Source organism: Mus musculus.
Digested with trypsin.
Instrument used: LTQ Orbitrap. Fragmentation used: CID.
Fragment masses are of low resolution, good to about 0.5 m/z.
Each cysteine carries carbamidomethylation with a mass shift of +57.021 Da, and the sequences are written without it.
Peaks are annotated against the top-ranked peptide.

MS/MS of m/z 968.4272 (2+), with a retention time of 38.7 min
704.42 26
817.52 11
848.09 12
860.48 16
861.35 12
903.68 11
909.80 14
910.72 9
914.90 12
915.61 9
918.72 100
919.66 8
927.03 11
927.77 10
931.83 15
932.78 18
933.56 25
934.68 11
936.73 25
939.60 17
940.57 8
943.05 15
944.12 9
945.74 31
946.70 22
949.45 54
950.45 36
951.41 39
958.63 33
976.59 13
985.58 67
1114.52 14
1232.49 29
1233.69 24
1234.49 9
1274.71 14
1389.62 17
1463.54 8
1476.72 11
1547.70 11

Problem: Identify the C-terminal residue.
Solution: Arginine, written R.

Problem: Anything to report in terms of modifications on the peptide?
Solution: Yes. To report: oxidation on M4.

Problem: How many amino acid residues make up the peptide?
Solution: Number of residues: 18.

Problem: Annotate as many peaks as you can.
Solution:
704.42  y6
817.52  y7
985.58  y9
1114.52  y10
1274.71  y11
1389.62  y12
1476.72  y13
1547.70  y14
848.09  y15^2+
951.41  b9
1232.49  b12

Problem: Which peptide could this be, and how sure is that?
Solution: {"AGIM[+15.9949]ASDCEPALNQAESR": "99%"}